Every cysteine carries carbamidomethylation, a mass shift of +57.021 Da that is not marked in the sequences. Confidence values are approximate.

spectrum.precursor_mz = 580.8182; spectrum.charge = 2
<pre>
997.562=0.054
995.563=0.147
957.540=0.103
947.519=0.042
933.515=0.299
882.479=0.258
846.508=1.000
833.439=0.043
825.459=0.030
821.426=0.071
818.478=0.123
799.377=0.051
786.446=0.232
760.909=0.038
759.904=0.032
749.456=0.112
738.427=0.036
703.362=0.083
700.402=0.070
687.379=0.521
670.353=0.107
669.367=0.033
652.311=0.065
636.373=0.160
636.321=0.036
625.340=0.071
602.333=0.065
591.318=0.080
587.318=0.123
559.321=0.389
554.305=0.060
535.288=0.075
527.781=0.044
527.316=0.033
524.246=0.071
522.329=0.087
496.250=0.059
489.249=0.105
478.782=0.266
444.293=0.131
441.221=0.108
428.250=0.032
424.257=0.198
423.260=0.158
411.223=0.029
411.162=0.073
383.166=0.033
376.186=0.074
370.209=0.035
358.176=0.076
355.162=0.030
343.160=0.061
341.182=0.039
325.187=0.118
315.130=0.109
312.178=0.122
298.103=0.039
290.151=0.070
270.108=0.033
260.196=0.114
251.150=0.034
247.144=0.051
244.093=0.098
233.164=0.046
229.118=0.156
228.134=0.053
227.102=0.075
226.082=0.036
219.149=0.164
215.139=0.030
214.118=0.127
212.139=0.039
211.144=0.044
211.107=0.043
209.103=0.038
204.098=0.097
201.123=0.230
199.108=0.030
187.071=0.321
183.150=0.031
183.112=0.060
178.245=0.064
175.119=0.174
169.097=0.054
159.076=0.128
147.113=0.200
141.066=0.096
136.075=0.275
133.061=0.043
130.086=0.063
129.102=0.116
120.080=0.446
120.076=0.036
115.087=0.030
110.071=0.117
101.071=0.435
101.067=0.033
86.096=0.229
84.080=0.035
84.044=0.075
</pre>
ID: ADQPLNVYLK 99%
Modified residues: none; Precursor error: -1.6 ppm; Observed mass: 1159.622 Da
Assigned peaks: {"y1": 147.113, "y2": 260.196, "y3": 423.260, "y4": 522.329, "y5": 636.373, "y6": 749.456, "y7": 846.508, "b2": 187.071, "b3": 315.130, "y1-H2O": 129.102, "y1-NH3": 130.086, "y8-NH3": 957.540, "b3-NH3": 298.103, "a2": 159.076, "int. PLN": 325.187, "int. PLNV": 424.257, "int. PLNVY": 587.318, "int. PLNVYL": 700.402, "Q-NH3 immonium": 84.044, "K-NH3 immonium": 84.080, "L/I immonium": 86.096, "Q immonium": 101.071, "Y immonium": 136.075}

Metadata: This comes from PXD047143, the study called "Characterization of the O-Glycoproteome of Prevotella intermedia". Taxonomy: Prevotella intermedia ATCC 25611 = DSM 20706. Experimental condition: strain: ATCC 25611. Proteins were cut into peptides with trypsin. Instrument of acquisition: Orbitrap Fusion Lumos.